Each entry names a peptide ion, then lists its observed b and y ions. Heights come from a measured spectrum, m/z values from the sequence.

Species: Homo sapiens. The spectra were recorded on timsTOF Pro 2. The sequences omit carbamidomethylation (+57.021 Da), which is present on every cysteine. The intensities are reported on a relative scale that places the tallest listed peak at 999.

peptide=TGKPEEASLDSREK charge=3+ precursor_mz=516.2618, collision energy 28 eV
374.203	53	y6 2+
400.693	729	b8 2+
417.719	597	y7 2+
513.267	460	b5
519.289	544	y4
582.281	544	y10 2+
630.807	946	y11 2+
634.315	999	y5
636.315	137	b12 2+
642.309	428	b6
694.854	576	y12 2+
713.346	301	b7
747.400	185	y6
800.378	328	b8
834.432	539	y7
905.469	418	y8
1028.490	518	b10
1034.511	386	y9
1163.554	227	y10

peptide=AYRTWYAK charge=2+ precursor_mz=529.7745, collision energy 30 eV
218.150	472	y2
381.213	268	y3
391.209	247	b3
492.257	472	b4
678.336	999	b5
824.441	355	y6
841.399	949	b6
912.436	522	b7
987.505	280	y7

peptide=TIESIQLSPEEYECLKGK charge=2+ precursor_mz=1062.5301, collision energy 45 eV
332.229	75	y3
344.182	999	b3
544.298	316	b5
605.344	508	y5
672.356	833	b6
785.440	807	b7
872.472	175	b8
897.450	658	y7
1026.492	383	y8
1252.588	741	y10
1339.620	708	y11
1519.716	533	b13

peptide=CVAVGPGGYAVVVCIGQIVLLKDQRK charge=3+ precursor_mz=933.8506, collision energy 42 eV
260.106	361	b2
331.143	839	b3
430.212	592	b4
487.233	622	b5
546.299	301	y4
584.286	356	b6
641.308	387	b7
674.394	125	y5
698.329	412	b8
787.478	437	y6
835.493	377	y14 2+
861.392	306	b9
885.027	572	y15 2+
900.562	351	y7
932.429	437	b10
934.561	391	y16 2+
970.080	246	y17 2+
1031.498	211	b11
1051.611	377	y18 2+
1108.633	437	y20 2+
1130.566	95	b12
1157.159	718	y21 2+
1185.140	753	b23 2+
1185.670	999	y22 2+
1235.204	748	y23 2+
1270.723	648	y24 2+
1410.879	130	y12
1669.978	377	y14

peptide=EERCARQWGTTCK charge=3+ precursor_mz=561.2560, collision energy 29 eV
307.143	544	y2
408.191	586	y3
465.714	766	b7 2+
518.753	634	y8 2+
558.754	640	b8 2+
566.260	383	y5
587.265	849	b9 2+
634.287	592	y10 2+
637.788	640	b10 2+
688.312	759	b11 2+
768.328	54	b12 2+
776.859	999	y12 2+
802.362	299	b6
880.398	497	y7